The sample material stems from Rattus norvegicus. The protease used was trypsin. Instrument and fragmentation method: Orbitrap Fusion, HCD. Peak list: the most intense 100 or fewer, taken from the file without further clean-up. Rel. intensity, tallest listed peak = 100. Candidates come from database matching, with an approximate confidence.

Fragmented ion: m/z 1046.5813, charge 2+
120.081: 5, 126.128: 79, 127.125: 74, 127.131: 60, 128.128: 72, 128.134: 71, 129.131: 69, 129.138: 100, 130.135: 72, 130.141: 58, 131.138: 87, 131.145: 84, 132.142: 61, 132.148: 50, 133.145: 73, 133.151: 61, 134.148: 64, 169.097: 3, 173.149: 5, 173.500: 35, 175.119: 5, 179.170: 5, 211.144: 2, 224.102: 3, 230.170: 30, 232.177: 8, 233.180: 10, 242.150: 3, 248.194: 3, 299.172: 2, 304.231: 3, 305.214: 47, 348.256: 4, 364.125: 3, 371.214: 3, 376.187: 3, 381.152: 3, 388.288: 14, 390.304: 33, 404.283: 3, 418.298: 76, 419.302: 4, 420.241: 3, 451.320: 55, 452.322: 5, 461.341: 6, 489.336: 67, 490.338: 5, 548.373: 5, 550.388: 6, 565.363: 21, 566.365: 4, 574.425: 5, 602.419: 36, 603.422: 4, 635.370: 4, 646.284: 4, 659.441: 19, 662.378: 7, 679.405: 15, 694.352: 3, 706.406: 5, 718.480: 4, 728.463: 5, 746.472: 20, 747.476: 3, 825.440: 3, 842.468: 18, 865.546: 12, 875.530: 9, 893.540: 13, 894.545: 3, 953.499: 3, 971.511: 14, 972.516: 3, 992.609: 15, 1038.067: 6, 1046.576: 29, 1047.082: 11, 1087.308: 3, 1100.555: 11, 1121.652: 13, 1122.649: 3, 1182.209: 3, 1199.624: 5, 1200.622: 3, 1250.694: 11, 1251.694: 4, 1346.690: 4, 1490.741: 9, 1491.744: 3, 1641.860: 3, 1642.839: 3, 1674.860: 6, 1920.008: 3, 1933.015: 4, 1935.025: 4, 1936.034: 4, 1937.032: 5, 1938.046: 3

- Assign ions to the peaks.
    120.081 imm. F
  126.128 reporter
  127.125 reporter
  127.131 reporter
  128.128 reporter
  128.134 reporter
  129.131 reporter
  129.138 reporter
  130.135 reporter
  130.141 reporter
  131.138 reporter
  131.145 reporter
  132.142 reporter
  132.148 reporter
  133.145 reporter
  133.151 reporter
  134.148 reporter
  242.150 int(ALG)
  305.214 cleaved tag
  376.187 int(FVE)
  390.304 a1
  418.298 b1
  419.302 b1 M+1
  451.320 y1
  452.322 y1 M+1
  461.341 a2
  489.336 b2
  490.338 b2 M+1
  565.363 y2
  566.365 y2 M+1
  574.425 a3
  602.419 b3
  603.422 b3 M+1
  659.441 b4
  662.378 y3-NH3
  679.405 y3
  718.480 a5
  728.463 b5-H2O
  746.472 b5
  747.476 b5 M+1
  825.440 y4-NH3
  842.468 y4
  865.546 a6
  875.530 b6-H2O
  893.540 b6
  894.545 b6 M+1
  953.499 y5-H2O
  971.511 y5
  972.516 y5 M+1
  992.609 b7
  1038.067 p-NH3 2+
  1046.576 p 2+
  1047.082 p 2+ M+1
  1100.555 y6
  1121.652 b8
  1122.649 b8 M+1
  1199.624 y7
  1200.622 y7 M+1
  1250.694 b9
  1251.694 b9 M+1
  1346.690 y8
  1490.741 y10
  1491.744 y10 M+1
  1674.860 y12

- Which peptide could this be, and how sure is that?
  {"[TMTpro]-LALGSFVEEYNNK[TMTpro]": 0.99}

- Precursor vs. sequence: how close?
  Computed m/z 1046.5822, giving -0.8 ppm error.

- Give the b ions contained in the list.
  b1, b2, b3, b4, b5, b6, b7, b8 and b9.

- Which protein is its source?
  DDB1- and CUL4-associated factor 7 (Dcaf7, A6HJZ8), residues 34 to 46.

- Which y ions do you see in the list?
  y1, y2, y3, y4, y5, y6, y7, y8, y10 and y12.